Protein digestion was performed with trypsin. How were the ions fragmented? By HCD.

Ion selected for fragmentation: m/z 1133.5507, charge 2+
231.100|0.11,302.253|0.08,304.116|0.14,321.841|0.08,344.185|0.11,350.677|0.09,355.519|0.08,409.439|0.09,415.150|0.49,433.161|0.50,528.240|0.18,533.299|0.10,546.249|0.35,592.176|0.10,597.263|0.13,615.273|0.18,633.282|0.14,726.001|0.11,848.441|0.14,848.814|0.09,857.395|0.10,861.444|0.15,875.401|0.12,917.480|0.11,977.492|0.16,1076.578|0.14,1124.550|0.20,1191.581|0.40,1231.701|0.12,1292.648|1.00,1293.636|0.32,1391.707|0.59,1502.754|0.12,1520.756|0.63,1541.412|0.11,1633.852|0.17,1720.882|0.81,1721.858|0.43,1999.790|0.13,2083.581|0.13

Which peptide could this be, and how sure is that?
SDTEISLEVTDVEESVEKEK (0.99)

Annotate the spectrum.
533.299 is y4, 848.441 is y7, 977.492 is y8, 1076.578 is y9, 1191.581 is y10, 1292.648 is y11, 1391.707 is y12, 1520.756 is y13, 1633.852 is y14, 1720.882 is y15, 917.480 is y16 2+, 304.116 is b3, 433.161 is b4, 546.249 is b5, 633.282 is b6, 875.401 is b8, 1502.754 is y13-H2O, 415.150 is b4-H2O, 528.240 is b5-H2O, 615.273 is b6-H2O, 857.395 is b8-H2O, 1124.550 is precursor-H2O 2+, 231.100 is int TE, 344.185 is int TEI

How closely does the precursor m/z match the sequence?
Calculated m/z 1133.5447 implies an error of +5.3 ppm.

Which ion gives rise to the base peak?
Identity of m/z 1292.648: y11 - the last 11 residues (TDVEESVEKEK), charge 1+.

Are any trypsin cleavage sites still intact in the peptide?
The enzyme failed to cut after K18, giving a count of 1.

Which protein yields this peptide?
Rab proteins geranylgeranyltransferase component A 2 (CHML, P26374), residues 161 to 180.